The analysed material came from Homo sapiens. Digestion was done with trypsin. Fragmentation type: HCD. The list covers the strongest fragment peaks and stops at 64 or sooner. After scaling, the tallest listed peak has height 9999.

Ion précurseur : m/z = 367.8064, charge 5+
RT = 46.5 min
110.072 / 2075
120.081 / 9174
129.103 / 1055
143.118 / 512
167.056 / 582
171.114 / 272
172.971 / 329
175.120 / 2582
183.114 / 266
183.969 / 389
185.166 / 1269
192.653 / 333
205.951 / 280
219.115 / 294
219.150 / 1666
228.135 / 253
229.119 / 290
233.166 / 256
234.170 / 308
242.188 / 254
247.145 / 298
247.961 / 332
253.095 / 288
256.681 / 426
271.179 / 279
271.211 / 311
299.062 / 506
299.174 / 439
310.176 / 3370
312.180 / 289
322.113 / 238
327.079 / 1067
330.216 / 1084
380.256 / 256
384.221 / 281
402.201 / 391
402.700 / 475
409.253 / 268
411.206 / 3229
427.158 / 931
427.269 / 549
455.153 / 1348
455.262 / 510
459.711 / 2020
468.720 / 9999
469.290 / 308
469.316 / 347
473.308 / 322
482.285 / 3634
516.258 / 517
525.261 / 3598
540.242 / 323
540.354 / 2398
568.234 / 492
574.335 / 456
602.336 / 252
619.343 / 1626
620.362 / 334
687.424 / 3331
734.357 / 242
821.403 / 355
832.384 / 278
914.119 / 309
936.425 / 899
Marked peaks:
mz,ion
175.120,y1 +R
312.180,y2 +H
482.285,y4 +LG
619.343,y5 +H
310.176,y5^2
821.403,y7 +SD
411.206,y7^2
936.425,y8 +D
468.720,y8^2
525.261,y9^2 +I
242.188,b2 +LK
469.316,b5 +GLG
540.354,b6 +A
687.424,b7 +F
402.201,y7-H2O^2
459.711,y8-H2O^2
516.258,y9-H2O^2
271.211,a3
143.118,int GL-CO
171.114,int GL
219.115,int AF
219.150,int FV-CO
228.135,int GLG
229.119,int ID
247.145,int FV
253.095,int DH
299.174,int GLGA
455.153,int DSDH
110.072,imm(H)
120.081,imm(F)
Assignment: LKGLGAFVIDSDHLGHR
Chance of being right: 99%
Formula: C82H131N25O23; Calculated mass: 1833.9850 Da; Mass error: +5.8 ppm; Bonds covered: 11 of 16; Protein: Bifunctional coenzyme A synthase (COASY, Q13057); Location: 378-394; Observed mass: 1833.996 Da; Order not shown by the fragments: L1-K2, G3-G5, S11-D12, L14-G15